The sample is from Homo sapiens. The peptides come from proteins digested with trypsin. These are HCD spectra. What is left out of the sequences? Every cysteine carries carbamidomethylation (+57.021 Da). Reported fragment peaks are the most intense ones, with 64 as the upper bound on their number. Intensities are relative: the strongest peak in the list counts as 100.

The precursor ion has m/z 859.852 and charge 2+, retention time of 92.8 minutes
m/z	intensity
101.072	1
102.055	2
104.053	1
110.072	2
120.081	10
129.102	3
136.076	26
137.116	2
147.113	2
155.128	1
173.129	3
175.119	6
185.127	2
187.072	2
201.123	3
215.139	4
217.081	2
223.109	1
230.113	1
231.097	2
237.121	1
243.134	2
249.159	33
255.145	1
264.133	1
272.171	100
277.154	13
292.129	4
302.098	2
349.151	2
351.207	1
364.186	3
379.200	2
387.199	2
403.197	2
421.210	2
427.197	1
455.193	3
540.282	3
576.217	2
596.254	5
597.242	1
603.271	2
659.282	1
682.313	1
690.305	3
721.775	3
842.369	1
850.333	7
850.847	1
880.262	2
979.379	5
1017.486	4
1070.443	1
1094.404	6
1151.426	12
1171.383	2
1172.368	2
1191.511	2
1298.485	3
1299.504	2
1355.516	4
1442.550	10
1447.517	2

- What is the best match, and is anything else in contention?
  YISGFGN[Deamidated]ECSSEDPR
Reliability: very strong

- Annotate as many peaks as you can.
  * 102.055 = imm(E)
* 120.081 = imm(F)
* 136.076 = imm(Y)
* 173.129 = internal-IS-CO
* 175.119 = y1
* 201.123 = internal-IS
* 217.081 = internal-SE
* 249.159 = a2
* 255.145 = y2-NH3
* 272.171 = y2
* 277.154 = b2
* 292.129 = internal-SGF
* 302.098 = internal-GN[Deamidated]E
* 349.151 = internal-SGFG
* 364.186 = b3
* 387.199 = y3
* 403.197 = b4-H2O
* 421.210 = b4
* 576.217 = y10++
* 603.271 = y5
* 690.305 = y6
* 721.775 = y13++
* 850.333 = y7
* 850.847 = p-H2O++
* 979.379 = y8
* 1094.404 = y9
* 1151.426 = y10
* 1298.485 = y11
* 1355.516 = y12
* 1442.550 = y13
* 1447.517 = b13

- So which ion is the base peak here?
  At m/z 272.171: y2, corresponding to the last 2 residues (PR), charge 1+.

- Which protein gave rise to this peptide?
  Homogentisate 1,2-dioxygenase (HGD, Q93099), residues 6 to 20.